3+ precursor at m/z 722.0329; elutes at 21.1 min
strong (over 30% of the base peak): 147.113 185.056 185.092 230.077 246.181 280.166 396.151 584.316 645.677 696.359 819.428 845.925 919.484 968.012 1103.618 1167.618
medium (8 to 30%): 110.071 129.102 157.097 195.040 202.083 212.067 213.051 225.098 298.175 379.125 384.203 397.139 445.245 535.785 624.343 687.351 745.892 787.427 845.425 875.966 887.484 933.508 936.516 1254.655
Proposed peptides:
1) DNPSIFVHSPHALM(ox)LQDVK (very high, 99%)
Modified residues: oxidation on M14
Calculated mass: 2163.0783 Da
Mass error: -0.6 ppm
Intensity explained: 85%
Taxon: Mus musculus
Neutral mass: 2163.077 Da
Residues the ladder does not order: D1-N2, A12-D17
Assignments:
  147.113 y(1)
  246.181 y(2)
  933.508 y(8)
  535.785 y(9)++
  1167.618 y(10)
  584.316 y(10)++
  1254.655 y(11)
  696.359 y(12)++
  745.892 y(13)++
  819.428 y(14)++
  875.966 y(15)++
  919.484 y(16)++
  968.012 y(17)++
  645.677 y(17)+++
  230.077 b(2)
  129.102 y(1)-H2O
  1103.618 y(10)-CH4SO
  687.351 y(12)-H2O++
  787.427 y(14)-CH4SO++
  887.484 y(16)-CH4SO++
  212.067 b(2)-H2O
  213.051 b(2)-NH3
  396.151 b(4)-H2O
  397.139 b(4)-NH3
  202.083 a(2)
  157.097 internal PS-CO
  185.092 internal PS
  225.098 internal HS
  280.166 internal PSI-H2O
  298.175 internal PSI
  384.203 internal FVH
  445.245 internal PSIF
  110.071 imm H

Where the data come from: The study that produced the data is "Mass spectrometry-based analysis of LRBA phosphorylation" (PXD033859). The material is from Mus musculus. Sample conditions: strain: HEK293T; extract: trypsin digest. Protease used: trypsin. Analysis was carried out on Orbitrap Fusion Lumos.